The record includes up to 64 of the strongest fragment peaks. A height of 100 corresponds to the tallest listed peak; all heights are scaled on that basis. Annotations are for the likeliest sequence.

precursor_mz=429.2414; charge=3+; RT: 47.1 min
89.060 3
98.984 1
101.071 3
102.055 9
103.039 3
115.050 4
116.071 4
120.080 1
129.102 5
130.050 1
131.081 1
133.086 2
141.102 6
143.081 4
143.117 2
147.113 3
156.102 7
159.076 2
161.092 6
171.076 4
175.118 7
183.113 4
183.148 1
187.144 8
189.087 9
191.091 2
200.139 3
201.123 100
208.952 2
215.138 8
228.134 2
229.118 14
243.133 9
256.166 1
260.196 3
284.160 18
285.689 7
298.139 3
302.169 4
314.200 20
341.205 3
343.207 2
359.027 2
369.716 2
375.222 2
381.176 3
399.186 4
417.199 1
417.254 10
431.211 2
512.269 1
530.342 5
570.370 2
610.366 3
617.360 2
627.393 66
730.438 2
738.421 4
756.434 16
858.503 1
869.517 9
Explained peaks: y1 175.118, y2 417.254, y3 530.342, y4 627.393, y4²⁺ 314.200, y5 756.434, y6 869.517, b2 229.118, b4 417.199, y4-NH3 610.366, y5-H2O 738.421, y5-H2O²⁺ 369.716, b3-H2O 298.139, b4-H2O 399.186, b5-H2O 512.269, a2 201.123, internal ST-CO 161.092, internal ST-H2O 171.076, internal TL-CO 187.144, internal ST 189.087, internal TL 215.138, internal LE 243.133, internal IST-H2O 284.160, internal IST 302.169, internal STLE 431.211, Imm-E 102.055
What it could be:
- DISTLEPLK(gg)R, very high, 99%
Modified residues: a diglycine remnant of ubiquitin on K9
Formula: C55H96N16O19
Monoisotopic mass: 1284.7038 Da
Precursor error: -1.1 ppm
Matched intensity: 78%
Taxon: Mus musculus
Precursor neutral mass: 1284.702 Da
Stretches of unproven order: D1-I2, S3-T4

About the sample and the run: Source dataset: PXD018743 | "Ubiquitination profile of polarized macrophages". The sample was sourced from Mus musculus. Sample conditions: material: macrophages; treatment: vehicle (PBS); extract: K-ε-GG ubiquitin remnant peptide enrichment. Digestion was done with trypsin. Peptides were fragmented with HCD and the spectra were recorded on Q Exactive.